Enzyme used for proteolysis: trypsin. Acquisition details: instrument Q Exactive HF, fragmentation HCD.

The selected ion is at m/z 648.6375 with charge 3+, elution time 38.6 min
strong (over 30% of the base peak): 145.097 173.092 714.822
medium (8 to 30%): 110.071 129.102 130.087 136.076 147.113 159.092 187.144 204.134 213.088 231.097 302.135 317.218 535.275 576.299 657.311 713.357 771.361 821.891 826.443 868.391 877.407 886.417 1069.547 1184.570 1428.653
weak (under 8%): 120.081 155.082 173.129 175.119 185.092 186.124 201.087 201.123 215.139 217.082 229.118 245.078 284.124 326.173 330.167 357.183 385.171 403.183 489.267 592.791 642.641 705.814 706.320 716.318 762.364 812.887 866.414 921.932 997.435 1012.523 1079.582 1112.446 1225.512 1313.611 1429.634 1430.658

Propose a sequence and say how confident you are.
{"TAETLDEDGWLHSGDLGK": "99%"}

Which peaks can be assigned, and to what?
imm(H) 110.071; y1-H2O 129.102; y1-NH3 130.087; a2 145.097; y1 147.113; b2-H2O 155.082; imm(W) 159.092; b2 173.092; y2-H2O 186.124; internal-TL-CO 187.144; internal-AE 201.087; internal-LD-CO 201.123; y2 204.134; internal-ET-H2O 213.088; internal-TL 215.139; internal-DE-CO 217.082; internal-LD 229.118; internal-ET 231.097; internal-DE 245.078; b3-H2O 284.124; b3 302.135; y3 317.218; internal-TLD 330.167; y7²⁺ 357.183; b4-H2O 385.171; b4 403.183; y5 489.267; y10²⁺ 535.275; y6 576.299; y11²⁺ 592.791; prec-H2O³⁺ 642.641; y12²⁺ 657.311; y13-H2O²⁺ 705.814; y13-H2O²⁺ iso1 706.320; y7 713.357; y13²⁺ 714.822; y14-H2O²⁺ 762.364; y14²⁺ 771.361; y15-H2O²⁺ 812.887; y15²⁺ 821.891; y8 826.443; y16-H2O²⁺ 877.407; y16²⁺ 886.417; y17²⁺ 921.932; y9 1012.523; y10 1069.547; y11 1184.570; y12 1313.611; y13 1428.653

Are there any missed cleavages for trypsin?
Missed sites: 0.

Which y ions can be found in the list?
y1, y2, y3, y5, y6, y7, y8, y9, y10, y11, y12, y13, y14, y15, y16 and y17.